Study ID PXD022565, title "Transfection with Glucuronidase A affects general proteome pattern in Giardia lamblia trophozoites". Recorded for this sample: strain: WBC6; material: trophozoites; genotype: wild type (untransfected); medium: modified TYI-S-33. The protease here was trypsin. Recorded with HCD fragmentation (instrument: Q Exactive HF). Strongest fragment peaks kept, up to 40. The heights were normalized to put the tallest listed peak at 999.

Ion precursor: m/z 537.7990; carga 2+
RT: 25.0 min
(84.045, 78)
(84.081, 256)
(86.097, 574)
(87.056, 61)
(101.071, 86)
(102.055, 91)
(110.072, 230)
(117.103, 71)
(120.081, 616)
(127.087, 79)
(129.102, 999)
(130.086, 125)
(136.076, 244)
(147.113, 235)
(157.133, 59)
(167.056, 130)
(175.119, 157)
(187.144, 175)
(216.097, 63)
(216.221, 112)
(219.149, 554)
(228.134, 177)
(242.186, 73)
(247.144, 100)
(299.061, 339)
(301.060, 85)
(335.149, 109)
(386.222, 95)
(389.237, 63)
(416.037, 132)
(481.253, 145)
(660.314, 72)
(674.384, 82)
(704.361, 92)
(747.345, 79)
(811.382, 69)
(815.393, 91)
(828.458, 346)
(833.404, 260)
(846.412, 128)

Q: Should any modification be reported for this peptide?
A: No, none.

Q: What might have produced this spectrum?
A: FVGPNAQTLK
Probability: 95%

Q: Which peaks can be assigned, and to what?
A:
147.113,y1
674.384,y6
386.222,y7++
828.458,y8
247.144,b2
129.102,y1-H2O
130.086,y1-NH3
242.186,y2-H2O
219.149,a2
84.045,immonium Q-NH3
84.081,immonium K-NH3
86.097,immonium L/I
87.056,immonium N
101.071,immonium Q
120.081,immonium F

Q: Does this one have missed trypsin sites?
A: There are none.

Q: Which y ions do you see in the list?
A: y1, y6, y7 and y8.

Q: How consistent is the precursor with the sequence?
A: The calculated m/z is 537.8007, so the error is -3.3 ppm.